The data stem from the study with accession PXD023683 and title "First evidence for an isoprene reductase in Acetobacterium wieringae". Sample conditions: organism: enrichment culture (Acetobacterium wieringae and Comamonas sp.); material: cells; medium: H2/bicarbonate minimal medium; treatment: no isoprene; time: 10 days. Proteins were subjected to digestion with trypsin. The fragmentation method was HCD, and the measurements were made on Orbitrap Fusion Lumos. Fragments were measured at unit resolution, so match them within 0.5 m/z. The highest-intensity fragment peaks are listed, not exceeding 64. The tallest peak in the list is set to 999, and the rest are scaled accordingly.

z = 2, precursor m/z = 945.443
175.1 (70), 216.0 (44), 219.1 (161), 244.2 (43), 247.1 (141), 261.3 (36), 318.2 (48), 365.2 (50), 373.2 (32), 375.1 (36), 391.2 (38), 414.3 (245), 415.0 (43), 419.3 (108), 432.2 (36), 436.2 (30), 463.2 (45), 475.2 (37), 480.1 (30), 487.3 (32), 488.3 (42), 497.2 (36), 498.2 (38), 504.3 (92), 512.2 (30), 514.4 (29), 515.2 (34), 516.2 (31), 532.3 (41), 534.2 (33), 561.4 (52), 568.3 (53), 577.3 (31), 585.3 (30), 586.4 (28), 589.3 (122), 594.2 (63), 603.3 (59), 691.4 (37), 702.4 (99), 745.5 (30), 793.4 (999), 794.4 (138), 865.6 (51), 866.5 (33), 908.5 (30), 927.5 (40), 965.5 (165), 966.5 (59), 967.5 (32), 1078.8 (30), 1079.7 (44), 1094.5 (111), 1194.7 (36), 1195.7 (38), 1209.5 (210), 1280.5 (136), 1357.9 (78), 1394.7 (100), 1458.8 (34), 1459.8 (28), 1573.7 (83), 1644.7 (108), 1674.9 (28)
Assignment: NTDTTYDLTYVVENNK (99%)
Modifications: none; Calculated mass: 1888.8691 Da; Share of listed intensity explained: 44%; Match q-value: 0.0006
Annotation: y2 at 261.3 | y3 at 375.1 | y4 at 504.3 | y5 at 603.3 | y6 at 702.4 | y7 at 865.6 | y9 at 1079.7 | y10 at 1194.7 | y12 at 1458.8 | y14 at 1674.9 | b2 at 216.0 | b4 at 432.2 | y2-NH3 at 244.2 | y4-NH3 at 487.3 | y5-H2O at 585.3 | b4-H2O at 414.3 | b5-H2O at 515.2 | b7-H2O at 793.4 | b7-H2O+i at 794.4 | y7+i at 866.5 | y12+i at 1459.8